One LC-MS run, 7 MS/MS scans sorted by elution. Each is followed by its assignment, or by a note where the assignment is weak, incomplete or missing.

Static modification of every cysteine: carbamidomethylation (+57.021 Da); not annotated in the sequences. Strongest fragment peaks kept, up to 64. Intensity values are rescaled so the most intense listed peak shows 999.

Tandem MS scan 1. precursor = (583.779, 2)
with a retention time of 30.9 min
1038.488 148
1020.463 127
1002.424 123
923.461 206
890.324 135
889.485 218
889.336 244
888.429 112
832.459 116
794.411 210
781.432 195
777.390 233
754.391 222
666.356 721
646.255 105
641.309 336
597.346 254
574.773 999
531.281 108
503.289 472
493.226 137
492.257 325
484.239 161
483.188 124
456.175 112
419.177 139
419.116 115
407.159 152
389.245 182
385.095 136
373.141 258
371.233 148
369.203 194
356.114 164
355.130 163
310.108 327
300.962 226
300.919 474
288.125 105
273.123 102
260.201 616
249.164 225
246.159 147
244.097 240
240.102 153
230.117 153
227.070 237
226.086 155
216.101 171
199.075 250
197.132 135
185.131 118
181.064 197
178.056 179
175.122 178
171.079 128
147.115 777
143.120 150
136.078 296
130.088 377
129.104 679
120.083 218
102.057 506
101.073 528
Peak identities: y1+ +K (147.115), y2+ +L (260.201), y3+ +E (389.245), y4+ +N (503.289), y5+ +Y (666.356), y6+ +Q (794.411), y7+ +E (923.461), y8+ +S[Formyl] (1038.488), b2+ +QS[Formyl] (244.097), b3+ +E (373.141), y1-H2O+ (129.104), y1-NH3+ (130.088), y3-H2O+ (371.233), y6-NH3+ (777.390), b2-H2O+ (226.086), b2-NH3+ (227.070), b3-H2O+ (355.130), b3-NH3+ (356.114), b4-H2O+ (483.188), b5-H2O+ (646.255), b7-NH3+ (890.324), b8-H2O+ (1002.424), a1+ (101.073), a2+ (216.101), precursor-H2O++ (574.773), int(YNE) (407.159), imm. E (102.057), imm. Y (136.078)
Call: QS[Formyl]EQYNELK, probability 90%
Bonds covered: 8 of 8
Taxon: Brochothrix thermosphacta
Precursor neutral mass: 1165.543 Da

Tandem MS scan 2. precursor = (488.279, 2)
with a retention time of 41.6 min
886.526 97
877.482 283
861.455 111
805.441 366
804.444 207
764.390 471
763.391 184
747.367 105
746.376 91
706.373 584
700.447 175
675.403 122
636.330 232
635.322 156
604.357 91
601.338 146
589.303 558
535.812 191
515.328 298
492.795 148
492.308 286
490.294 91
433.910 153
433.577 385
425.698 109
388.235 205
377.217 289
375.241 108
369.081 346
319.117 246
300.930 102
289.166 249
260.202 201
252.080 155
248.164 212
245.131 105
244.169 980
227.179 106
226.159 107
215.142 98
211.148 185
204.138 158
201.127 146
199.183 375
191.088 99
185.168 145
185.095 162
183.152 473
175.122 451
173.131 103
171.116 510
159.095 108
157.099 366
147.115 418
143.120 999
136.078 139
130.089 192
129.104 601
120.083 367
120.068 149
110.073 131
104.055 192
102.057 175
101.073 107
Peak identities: y1+ +K (147.115), y2+ +T (248.164), y4+ +IQ[Deamidated] (490.294), y6+ +SE (706.373), y7+ +V (805.441), b2+ +GL (171.116), y1-H2O+ (129.104), y1-NH3+ (130.089), a2+ (143.120), imm. E (102.057)
Call: GLVSEIQ[Deamidated]TK, probability 98%
Bonds covered: 5 of 8
Taxon: Brochothrix thermosphacta
Precursor neutral mass: 974.543 Da

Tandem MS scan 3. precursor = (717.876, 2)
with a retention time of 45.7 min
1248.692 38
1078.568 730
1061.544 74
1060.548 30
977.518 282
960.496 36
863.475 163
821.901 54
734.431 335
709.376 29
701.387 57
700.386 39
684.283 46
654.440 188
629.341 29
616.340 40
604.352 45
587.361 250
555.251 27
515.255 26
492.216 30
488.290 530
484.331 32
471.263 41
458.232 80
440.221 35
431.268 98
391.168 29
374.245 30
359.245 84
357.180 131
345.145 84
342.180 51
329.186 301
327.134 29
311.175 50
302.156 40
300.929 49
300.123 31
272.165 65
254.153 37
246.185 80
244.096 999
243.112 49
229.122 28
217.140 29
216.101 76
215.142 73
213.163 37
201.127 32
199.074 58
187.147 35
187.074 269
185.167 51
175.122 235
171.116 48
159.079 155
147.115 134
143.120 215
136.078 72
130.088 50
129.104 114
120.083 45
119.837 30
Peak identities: nothing assigned
Call: none found
Precursor neutral mass: 1433.737 Da

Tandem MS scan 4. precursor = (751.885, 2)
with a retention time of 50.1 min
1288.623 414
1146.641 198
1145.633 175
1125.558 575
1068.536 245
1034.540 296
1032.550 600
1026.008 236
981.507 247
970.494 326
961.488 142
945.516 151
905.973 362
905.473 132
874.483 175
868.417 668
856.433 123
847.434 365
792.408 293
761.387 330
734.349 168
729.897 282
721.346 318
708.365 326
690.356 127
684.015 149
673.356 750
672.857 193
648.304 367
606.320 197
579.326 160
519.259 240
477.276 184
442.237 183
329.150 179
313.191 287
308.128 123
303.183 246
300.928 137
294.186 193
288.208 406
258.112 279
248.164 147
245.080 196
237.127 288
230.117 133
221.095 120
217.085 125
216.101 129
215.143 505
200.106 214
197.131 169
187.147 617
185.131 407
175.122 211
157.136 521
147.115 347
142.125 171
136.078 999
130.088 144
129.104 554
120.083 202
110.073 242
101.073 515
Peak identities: y1+ +K (147.115), y2+ +T (248.164), y4+ +TQ (477.276), y5+ +E (606.320), y6+ +D (721.346), y7+ +F (868.417), y8+ +L (981.507), y9+ +S (1068.536), y10+ +G (1125.558), y11+ +Y (1288.623), b2+ +IT (215.143), y1-H2O+ (129.104), y1-NH3+ (130.088), b2-H2O+ (197.131), a2+ (187.147), int(YGS) (308.128), imm. Q (101.073), imm. F (120.083), imm. Y (136.078)
Call: ITYGSLFDETQTK, probability 99%
Bonds covered: 10 of 12
Precursor neutral mass: 1501.755 Da

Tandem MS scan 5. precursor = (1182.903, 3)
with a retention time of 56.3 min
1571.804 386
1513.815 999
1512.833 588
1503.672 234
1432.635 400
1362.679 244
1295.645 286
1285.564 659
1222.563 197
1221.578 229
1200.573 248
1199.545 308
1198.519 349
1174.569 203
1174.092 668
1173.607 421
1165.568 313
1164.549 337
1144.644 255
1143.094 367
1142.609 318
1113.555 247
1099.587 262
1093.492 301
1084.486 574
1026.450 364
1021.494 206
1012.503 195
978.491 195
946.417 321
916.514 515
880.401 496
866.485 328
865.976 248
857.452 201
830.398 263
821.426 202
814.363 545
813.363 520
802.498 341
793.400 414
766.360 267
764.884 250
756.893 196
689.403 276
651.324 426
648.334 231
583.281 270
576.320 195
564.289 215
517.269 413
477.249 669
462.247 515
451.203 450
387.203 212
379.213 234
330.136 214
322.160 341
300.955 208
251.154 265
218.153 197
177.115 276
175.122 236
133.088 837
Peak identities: y1+ +R (175.122), y2+ +M[Oxidation] (322.160), y3+ +E (451.203), y4+ +L (564.289), y5+ +S (651.324), y6+ +D (766.360), y7+ +N (880.401), y9+ +GF (1084.486), y10+ +N (1198.519), y11+ +S (1285.564), y12+ +F (1432.635), y13+ +A (1503.672), b2+ +IH (251.154), b3+ +Q (379.213), b9+ (1012.503), b10+ +T (1113.555), b11+ +S (1200.573), b14++ +ISQ (764.884), b15++ +I (821.426), b22++ (1174.092), y3-CH4SO+ (387.203), y21-NH3++ (1164.549), b12-H2O+ (1295.645), b12-H2O++ (648.334), b22-NH3++ (1165.568), int(AEE) (330.136)
Call: IHQVTTTCATSISQIAAEEAFSNGFNDSLEM[Oxidation]R via the M+2 peak, probability 99%
Bonds covered: 19 of 31
Precursor neutral mass: 3545.687 Da (M+2 peak)

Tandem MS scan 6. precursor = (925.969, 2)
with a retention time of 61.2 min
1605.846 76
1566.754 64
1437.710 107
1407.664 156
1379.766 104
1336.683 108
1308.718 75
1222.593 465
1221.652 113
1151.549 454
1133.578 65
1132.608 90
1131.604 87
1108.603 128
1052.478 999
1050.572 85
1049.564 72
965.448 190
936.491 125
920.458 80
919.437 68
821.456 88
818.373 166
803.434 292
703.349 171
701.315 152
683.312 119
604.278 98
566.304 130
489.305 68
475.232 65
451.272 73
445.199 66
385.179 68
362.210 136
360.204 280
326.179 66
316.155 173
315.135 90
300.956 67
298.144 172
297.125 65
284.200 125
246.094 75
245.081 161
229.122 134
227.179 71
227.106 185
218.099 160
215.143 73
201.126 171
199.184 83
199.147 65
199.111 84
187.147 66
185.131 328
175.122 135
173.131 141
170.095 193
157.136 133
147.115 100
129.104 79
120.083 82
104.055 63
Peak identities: y1+ +K (147.115), y4+ +QLT (489.305), y9+ (1108.603), y10+ +L (1221.652), y11+ +S (1308.718), y12+ +A (1379.766), y14+ +PE (1605.846), y14++ (803.434), b2+ +NM (246.094), y1-H2O+ (129.104), a2+ (218.099), imm. M (104.055)
Call: NMPEASLDDIYIQLTK, probability 80%
Precursor neutral mass: 1849.923 Da

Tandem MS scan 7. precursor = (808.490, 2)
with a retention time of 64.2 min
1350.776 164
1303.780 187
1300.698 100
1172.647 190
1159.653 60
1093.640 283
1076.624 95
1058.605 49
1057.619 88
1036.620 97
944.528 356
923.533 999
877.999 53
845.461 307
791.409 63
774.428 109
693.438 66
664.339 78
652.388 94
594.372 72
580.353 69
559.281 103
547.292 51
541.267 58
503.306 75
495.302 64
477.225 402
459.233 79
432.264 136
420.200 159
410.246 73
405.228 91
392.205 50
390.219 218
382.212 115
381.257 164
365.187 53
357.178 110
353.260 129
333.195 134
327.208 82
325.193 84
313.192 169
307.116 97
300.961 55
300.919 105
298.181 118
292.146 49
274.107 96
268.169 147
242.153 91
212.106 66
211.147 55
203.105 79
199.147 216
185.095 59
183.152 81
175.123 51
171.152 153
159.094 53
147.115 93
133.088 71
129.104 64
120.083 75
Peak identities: y1+ +K (147.115), y9+ (923.533), y10+ +I (1036.620), y11+ +G (1093.640), y13+ +PL (1303.780), y13++ (652.388), b2+ +VV (199.147), b3+ +N (313.192), b4+ +P (410.246), b6+ +LG (580.353), b7+ +I (693.438), b11+ (1057.619), y1-H2O+ (129.104), y8-NH3++ (405.228), y11-NH3+ (1076.624), a2+ (171.152), int(PLG) (268.169), int(NPL) (325.193), int(PID[Dehydrated]G) (365.187), int(PLGI) (381.257), int(NPLG) (382.212)
Call: VVNPLGIPID[Dehydrated]GLGEIK, probability 55% or VVNPLGIPIDGLGE[Dehydrated]IK, probability 25%
Positional isomers that this scan does not fully resolve.
Taxon: Brochothrix thermosphacta
Precursor neutral mass: 1614.965 Da

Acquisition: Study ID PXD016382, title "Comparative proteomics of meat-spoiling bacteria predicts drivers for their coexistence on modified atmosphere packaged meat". Recorded for this sample: material: bacterial cells; medium: meat simulation medium; time: exponential growth phase. The sample was digested using trypsin. Instrument used: Q Exactive HF-X. Fragmentation used: HCD.